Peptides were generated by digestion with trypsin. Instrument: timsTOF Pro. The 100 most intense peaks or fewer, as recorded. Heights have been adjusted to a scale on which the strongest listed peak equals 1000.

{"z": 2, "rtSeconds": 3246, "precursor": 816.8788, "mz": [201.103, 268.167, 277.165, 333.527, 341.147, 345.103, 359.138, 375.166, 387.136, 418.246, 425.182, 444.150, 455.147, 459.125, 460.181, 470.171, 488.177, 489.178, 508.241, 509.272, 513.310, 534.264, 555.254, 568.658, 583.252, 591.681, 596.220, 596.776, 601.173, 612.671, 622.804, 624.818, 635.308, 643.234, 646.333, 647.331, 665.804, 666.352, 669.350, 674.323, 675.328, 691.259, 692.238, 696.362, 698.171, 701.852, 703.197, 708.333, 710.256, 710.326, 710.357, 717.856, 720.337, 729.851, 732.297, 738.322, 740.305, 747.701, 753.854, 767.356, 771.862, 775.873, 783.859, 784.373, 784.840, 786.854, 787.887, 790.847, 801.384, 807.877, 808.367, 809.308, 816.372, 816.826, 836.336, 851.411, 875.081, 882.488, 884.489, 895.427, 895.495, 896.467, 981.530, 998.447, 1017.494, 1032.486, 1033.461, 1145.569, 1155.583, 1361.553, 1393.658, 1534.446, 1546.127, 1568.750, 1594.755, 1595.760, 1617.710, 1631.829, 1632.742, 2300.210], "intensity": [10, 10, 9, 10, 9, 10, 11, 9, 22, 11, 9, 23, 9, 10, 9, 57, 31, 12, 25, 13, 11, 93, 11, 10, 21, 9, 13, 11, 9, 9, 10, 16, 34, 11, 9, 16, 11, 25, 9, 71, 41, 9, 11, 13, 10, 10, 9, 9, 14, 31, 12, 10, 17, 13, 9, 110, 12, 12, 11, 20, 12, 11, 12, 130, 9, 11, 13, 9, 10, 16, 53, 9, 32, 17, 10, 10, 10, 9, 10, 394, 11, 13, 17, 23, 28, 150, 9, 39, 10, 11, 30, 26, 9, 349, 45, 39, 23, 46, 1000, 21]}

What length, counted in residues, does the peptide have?
13 amino acid residues.

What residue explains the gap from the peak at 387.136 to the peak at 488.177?
Between the peaks lies a gap of 101.041, matching threonine (T), for which the residue mass is 101.048.

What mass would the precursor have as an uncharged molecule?
Subtract 1.00728 from the m/z and multiply the result by 2: 1631.743 Da.

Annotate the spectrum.
- 534.264: y4
- 635.308: y5 +T
- 895.427: y7 +PY
- 1032.486: y8 +H
- 1145.569: y9 +L
- 1393.658: y11 +M[Oxidation]T
- 387.136: b3 +[Gln->pyro-Glu]-QQM[Oxidation]
- 488.177: b4 +T
- 738.322: b6 +LH
- 998.447: b8 +PY
- 508.241: y8-17^2
- 470.171: b4-18
- 583.252: b5-18
- 674.323: b6-64
- 359.138: a3
- 460.181: a4
- 710.326: a6
- 807.877: parent-18^2
- 808.367: parent-17^2
- 1632.742: parent
- 489.178: b4 M+1
- 675.328: b6-64 M+1

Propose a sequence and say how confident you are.
#1 [Gln->pyro-Glu]-QQM[Oxidation]TLHPYTPFDR (99%)

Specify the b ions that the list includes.
b3, b4, b6 and b8.

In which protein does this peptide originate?
Venom factor isoform X1 (LOC106592053, A0ABM3DZ83, Salmo salar), residues 476 to 488.

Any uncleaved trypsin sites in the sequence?
None were missed.